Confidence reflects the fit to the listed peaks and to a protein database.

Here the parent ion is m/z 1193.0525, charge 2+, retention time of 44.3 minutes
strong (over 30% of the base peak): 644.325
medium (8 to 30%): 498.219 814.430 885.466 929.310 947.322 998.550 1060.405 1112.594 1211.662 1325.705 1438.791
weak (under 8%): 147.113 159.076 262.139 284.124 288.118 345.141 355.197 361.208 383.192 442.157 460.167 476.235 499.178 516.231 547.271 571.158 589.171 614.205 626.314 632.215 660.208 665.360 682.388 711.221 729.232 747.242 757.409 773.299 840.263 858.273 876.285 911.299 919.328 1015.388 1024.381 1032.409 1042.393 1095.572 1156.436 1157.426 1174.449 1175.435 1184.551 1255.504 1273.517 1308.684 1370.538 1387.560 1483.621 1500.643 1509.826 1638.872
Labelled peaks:
- 147.113: y1
- 159.076: b2
- 262.139: y2
- 284.124: int. PAD
- 288.118: b3
- 345.141: b4
- 361.208: y3
- 383.192: int. PADV
- 442.157: b5-H2O
- 460.167: b5
- 476.235: y4
- 498.219: int. PADVD
- 499.178: b6-H2O
- 547.271: y5
- 614.205: b7-H2O
- 626.314: y6-H2O
- 632.215: b7
- 644.325: y6
- 729.232: b8-H2O
- 747.242: b8
- 757.409: y7
- 814.430: y8
- 858.273: b9-H2O
- 876.285: b9
- 885.466: y9
- 919.328: a10
- 929.310: b10-H2O
- 947.322: b10
- 998.550: y10
- 1032.409: a11
- 1042.393: b11-H2O
- 1060.405: b11
- 1095.572: y11-NH3
- 1112.594: y11
- 1156.436: b12-H2O
- 1157.426: b12-NH3
- 1174.449: b12
- 1184.551: parent-NH3++
- 1211.662: y12
- 1255.504: b13-H2O
- 1273.517: b13
- 1308.684: y13-NH3
- 1325.705: y13
- 1370.538: b14-NH3
- 1387.560: b14
- 1438.791: y14
- 1483.621: b15-NH3
- 1500.643: b15
- 1509.826: y15
- 1638.872: y16
Best match: TGEGDGDDEAINVNLAGLPADVDK
Est. probability: 0.99
Modifications: none | Chemical formula: C98H157N27O42 | Monoisotopic mass: 2384.0979 Da | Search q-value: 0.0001 | Protein: Chemical-damaging agent resistance protein C (C0Q91_13075, A0A2A2UKN1) | Location: 81-104 | Protein's organism: Streptomyces albidoflavus | Observed mass: 2384.090 Da | Order not shown by the fragments: T1-G2, G6-D7

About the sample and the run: The digesting enzyme was trypsin. Mass spectrometer: Orbitrap Exploris 480. Fragmentation method: HCD.